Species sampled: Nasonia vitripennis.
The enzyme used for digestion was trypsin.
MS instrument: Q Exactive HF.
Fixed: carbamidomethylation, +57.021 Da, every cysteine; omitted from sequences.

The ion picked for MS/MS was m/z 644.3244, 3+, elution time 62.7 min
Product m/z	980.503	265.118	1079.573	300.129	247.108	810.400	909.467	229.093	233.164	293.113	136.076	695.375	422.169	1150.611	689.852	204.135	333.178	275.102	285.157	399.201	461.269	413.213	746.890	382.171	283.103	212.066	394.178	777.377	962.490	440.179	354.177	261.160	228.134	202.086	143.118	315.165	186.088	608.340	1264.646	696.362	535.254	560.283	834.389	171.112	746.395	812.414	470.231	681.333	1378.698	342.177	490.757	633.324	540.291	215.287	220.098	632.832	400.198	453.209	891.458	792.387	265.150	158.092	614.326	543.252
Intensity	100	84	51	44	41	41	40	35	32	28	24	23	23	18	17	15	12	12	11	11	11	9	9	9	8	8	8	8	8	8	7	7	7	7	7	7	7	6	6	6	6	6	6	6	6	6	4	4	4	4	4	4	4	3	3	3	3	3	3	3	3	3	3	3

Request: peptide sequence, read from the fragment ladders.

From precursor m/z 644.3244 and charge 3+, the neutral mass comes to 1929.951 Da.

From the C-terminus, the y series, with water plus one proton (19.018) as its origin:
y2 204.135: +185.117 = possibly G + K (order not shown)
y3 333.178: +129.043 = E
y4 461.269: +128.091 = K
y5 608.340: +147.071 = F
y6 695.375: +87.035 = S
y7 810.400: +115.025 = D
y8 909.467: +99.067 = V
y9 980.503: +71.036 = A
y10 1079.573: +99.070 = V
y11 1150.611: +71.038 = A
y12 1264.646: +114.035 = N
y13 1378.698: +114.052 = N
MH+ - last y ion: 552.26 = a gap, left open

b series | from N-terminus | start H+ (1.007):
b2 293.113: +292.106 = possibly E + Y (order not shown)
b3 440.179: +147.066 = F

Across the two ladders, b 440.179 to the complement of y 1378.698: 113.09 = L/I

Result: (292.106 Da)FLNNAVAVDSFKE(185.117 Da), incomplete where a mass is shown. Leu and Ile weigh the same, so both are written L.

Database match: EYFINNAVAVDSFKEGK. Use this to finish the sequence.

EY weighs 292.106, for the gap of 292.106.
GK weighs 185.116, for the gap of 185.117.
The peptide's calculated mass is 1929.947 Da.

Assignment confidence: very strong, 99%
Ion assignments:
ion	m/z
Y immonium	136.076
internal AV-CO	143.118
internal NA-CO	158.092
internal AV	171.112
internal NA	186.088
y(2)	204.135
internal IN	228.134
internal NN	229.093
internal FI-CO	233.164
internal FI	261.160
a(2)	265.118
b(2)-H2O	275.102
internal NAV	285.157
b(2)	293.113
internal NNA	300.129
y(3)-H2O	315.165
y(3)	333.178
internal INN	342.177
internal NNAV	399.201
internal INNA	413.213
b(3)-H2O	422.169
b(3)	440.179
y(4)	461.269
y(9)²⁺	490.757
b(4)-H2O	535.254
y(10)²⁺	540.291
y(5)	608.340
y(12)²⁺	632.832
y(13)-NH3²⁺	681.333
y(13)²⁺	689.852
y(6)	695.375
y(14)²⁺	746.395
y(7)-H2O	792.387
y(7)	810.400
y(8)-H2O	891.458
y(8)	909.467
y(9)-H2O	962.490
y(9)	980.503
y(10)	1079.573
y(11)	1150.611
y(12)	1264.646
y(13)	1378.698